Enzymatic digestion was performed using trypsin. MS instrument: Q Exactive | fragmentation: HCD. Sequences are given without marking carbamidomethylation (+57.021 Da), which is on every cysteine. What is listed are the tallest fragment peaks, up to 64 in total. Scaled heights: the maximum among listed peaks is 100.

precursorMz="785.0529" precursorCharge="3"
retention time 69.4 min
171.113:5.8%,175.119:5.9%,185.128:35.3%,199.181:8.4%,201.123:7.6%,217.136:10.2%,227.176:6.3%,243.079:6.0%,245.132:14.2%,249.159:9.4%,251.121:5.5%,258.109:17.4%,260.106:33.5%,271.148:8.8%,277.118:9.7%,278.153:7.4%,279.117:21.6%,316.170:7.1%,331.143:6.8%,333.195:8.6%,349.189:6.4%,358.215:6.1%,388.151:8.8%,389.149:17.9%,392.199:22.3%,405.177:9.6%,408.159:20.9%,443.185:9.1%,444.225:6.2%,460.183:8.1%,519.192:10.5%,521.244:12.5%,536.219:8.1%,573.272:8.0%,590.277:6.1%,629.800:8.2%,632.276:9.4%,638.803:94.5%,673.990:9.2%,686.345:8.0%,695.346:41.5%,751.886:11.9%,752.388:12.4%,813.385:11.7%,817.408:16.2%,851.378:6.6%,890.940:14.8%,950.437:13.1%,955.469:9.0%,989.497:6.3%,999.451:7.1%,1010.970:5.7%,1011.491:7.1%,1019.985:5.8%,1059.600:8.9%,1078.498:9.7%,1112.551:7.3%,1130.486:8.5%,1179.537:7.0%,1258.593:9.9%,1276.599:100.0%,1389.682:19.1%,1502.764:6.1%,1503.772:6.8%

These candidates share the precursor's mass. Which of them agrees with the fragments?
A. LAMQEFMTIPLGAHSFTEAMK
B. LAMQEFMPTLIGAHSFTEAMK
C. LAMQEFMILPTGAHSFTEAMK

C, i.e. LAMQEFMILPTGAHSFTEAMK. Matched b and y ion counts: 15 for A, 15 for B and 21 for C.

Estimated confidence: confident
Labelled peaks: b2 = 185.13, internal IL-CO = 199.18, internal MI-CO = 217.14, internal IL = 227.18, internal MI = 245.13, internal FM-CO = 251.12, internal QE = 258.11, internal MQ = 260.11, internal EF = 277.12, y2 = 278.15, internal FM = 279.12, b3 = 316.17, internal AMQ = 331.14, y3 = 349.19, internal MIL = 358.22, internal MQE = 389.15, internal FMI = 392.20, internal QEF = 405.18, internal EFM = 408.16, b4 = 444.23, internal AMQE = 460.18, internal EFMI = 521.24, internal MQEF = 536.22, b5 = 573.27, y11++ = 590.28, y12-H2O++ = 629.80, y12++ = 638.80, y13-H2O++ = 686.35, y13++ = 695.35, y14++ = 751.89, y14++ iso1 = 752.39, y7 = 813.39, y15++ = 817.41, b7 = 851.38, y16++ = 890.94, y8 = 950.44, y17++ = 955.47, y18-NH3++ = 1010.97, y10 = 1078.50, y11 = 1179.54, y12-H2O = 1258.59, y12 = 1276.60, y13 = 1389.68, y14 = 1502.76, y14 iso1 = 1503.77